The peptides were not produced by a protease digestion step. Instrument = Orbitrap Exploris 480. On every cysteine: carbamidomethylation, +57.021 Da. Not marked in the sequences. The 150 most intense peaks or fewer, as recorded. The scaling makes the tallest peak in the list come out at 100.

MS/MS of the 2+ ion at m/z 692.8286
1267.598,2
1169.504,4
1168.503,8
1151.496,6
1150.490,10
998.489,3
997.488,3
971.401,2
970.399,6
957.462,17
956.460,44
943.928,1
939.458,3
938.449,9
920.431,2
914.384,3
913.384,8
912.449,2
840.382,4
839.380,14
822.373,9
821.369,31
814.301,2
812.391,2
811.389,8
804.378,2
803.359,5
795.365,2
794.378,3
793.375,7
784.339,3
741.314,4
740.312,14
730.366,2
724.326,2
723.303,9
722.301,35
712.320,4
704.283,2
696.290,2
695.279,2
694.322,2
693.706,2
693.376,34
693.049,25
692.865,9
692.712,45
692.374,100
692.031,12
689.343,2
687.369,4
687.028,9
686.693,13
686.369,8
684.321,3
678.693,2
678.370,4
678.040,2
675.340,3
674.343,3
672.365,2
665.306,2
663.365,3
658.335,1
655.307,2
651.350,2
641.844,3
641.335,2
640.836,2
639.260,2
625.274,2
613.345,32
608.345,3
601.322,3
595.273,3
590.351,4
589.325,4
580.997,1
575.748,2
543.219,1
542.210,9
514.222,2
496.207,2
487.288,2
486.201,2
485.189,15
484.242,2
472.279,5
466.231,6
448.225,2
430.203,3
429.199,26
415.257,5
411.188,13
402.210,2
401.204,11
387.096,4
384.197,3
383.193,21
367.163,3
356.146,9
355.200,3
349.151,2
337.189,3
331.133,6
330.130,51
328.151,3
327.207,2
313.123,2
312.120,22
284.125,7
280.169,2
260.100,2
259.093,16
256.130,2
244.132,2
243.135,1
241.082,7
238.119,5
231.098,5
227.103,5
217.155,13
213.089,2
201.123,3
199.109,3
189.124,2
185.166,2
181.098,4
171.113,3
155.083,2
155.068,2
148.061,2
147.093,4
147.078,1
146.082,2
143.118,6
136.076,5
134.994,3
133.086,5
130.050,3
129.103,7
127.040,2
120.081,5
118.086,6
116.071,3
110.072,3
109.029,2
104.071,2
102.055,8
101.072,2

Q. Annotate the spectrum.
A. y1 118.09, y2 217.16, y4 415.26, y5 472.28, y6 601.32, y7 730.37, y9 956.46, b2 259.09, b3 330.13, b4 429.20, b7 784.34, b8 913.38, b9 970.40, b11 1168.50, y9-H2O 938.45, b2-H2O 241.08, b3-H2O 312.12, b4-H2O 411.19, b11-H2O 1150.49, a1 102.06, a2 231.10, a4 401.20, prec-NH3++ 684.32, int GPT-H2O 238.12, int GPT 256.13, int EGP 284.13, int GPTV 355.20, int PEE 356.15, int PEEE 485.19, int PEEEG 542.21, int PEEEGP 639.26, b3-H2O M+1 313.12, b3 M+1 331.13, a4 M+1 402.21, b4 M+1 430.20, b8 M+1 914.38, y9-H2O M+1 939.46, y9 M+1 957.46, b9 M+1 971.40, b11-H2O M+1 1151.50, b11 M+1 1169.50

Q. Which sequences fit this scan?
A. EEAVPEEEGPTVV
Conf.: confident
Competing matches: -

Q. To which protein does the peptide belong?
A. Chromogranin-A (CHGA, P10645), residues 241 to 253.

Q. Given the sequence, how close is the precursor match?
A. That is an error of +1.5 ppm, since the calculated m/z is 692.8276.